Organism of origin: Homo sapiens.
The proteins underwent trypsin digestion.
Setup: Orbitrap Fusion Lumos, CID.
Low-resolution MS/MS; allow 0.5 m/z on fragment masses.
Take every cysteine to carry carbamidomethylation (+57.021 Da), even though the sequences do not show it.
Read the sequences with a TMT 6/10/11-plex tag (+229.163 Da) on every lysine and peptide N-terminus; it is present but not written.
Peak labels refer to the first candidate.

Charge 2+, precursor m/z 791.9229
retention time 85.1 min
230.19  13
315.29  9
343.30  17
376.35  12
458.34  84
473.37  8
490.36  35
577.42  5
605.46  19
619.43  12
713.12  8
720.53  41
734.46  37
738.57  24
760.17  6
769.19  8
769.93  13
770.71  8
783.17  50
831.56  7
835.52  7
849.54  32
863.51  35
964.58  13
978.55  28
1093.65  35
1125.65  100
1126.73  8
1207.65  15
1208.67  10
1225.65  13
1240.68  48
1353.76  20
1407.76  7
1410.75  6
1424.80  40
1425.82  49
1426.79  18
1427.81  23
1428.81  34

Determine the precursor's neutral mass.
(m/z − 1.00728) × 2 = 1581.831 Da.

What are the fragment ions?
m/z 1125.65: y7+
m/z 458.34: b2+
m/z 783.17: p-H2O++
m/z 1240.68: y8+
m/z 720.53: y4+
m/z 734.46: b4+
m/z 863.51: b5+
m/z 490.36: y2+
m/z 1093.65: b7+
m/z 849.54: y5+
m/z 978.55: y6+
m/z 605.46: b3+
m/z 343.30: b1+
m/z 1207.65: b8+
m/z 964.58: b6+
m/z 376.35: y1+
m/z 619.43: y3+
m/z 1208.67: b8+ isotope
m/z 315.29: a1+
m/z 473.37: y2-NH3+
m/z 1126.73: y7+ isotope
m/z 831.56: y5-H2O+
m/z 835.52: a5+
m/z 577.42: a3+

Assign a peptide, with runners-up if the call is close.
LDFEETENK
Estimated probability: 99%

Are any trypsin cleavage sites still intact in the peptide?
None present.

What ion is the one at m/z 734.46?
Identity of m/z 734.46: b4+ - the first 4 residues (LDFE), charge 1+.